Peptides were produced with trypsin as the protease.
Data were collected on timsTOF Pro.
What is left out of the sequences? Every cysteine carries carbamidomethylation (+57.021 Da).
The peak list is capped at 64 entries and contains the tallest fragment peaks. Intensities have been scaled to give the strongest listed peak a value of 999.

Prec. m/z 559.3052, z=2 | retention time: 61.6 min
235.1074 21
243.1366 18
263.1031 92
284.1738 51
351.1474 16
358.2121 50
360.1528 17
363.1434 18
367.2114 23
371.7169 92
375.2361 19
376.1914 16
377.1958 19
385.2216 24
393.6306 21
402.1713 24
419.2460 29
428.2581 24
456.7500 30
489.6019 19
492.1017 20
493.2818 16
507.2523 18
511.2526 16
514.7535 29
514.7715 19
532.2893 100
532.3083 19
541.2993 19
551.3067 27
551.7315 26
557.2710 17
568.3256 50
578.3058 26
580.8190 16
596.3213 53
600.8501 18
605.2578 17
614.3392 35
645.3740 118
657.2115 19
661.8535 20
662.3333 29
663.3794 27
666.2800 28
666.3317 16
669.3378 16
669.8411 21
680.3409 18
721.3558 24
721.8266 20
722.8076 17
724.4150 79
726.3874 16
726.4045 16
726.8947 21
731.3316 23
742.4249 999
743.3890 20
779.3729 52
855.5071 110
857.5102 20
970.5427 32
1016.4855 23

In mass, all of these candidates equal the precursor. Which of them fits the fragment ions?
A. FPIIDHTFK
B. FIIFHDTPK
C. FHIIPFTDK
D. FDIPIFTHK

It's D: FDIPIFTHK. Count the b and y ions that match: 3 for A, 1 for B, 1 for C and 11 for D.

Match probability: 99%
Assignments: {"y6": 742.4249, "y5": 645.3740, "y7": 855.5071, "y4": 532.2893, "y6 2+": 371.7169, "b2": 263.1031, "y6-H2O": 724.4150, "internal-PIFTH": 596.3213, "y2": 284.1738, "internal-PIF": 358.2121, "y8": 970.5427, "y7-H2O 2+": 419.2460, "y3": 385.2216, "y7 2+": 428.2581, "y3-H2O": 367.2114, "a2": 235.1074, "b3": 376.1914}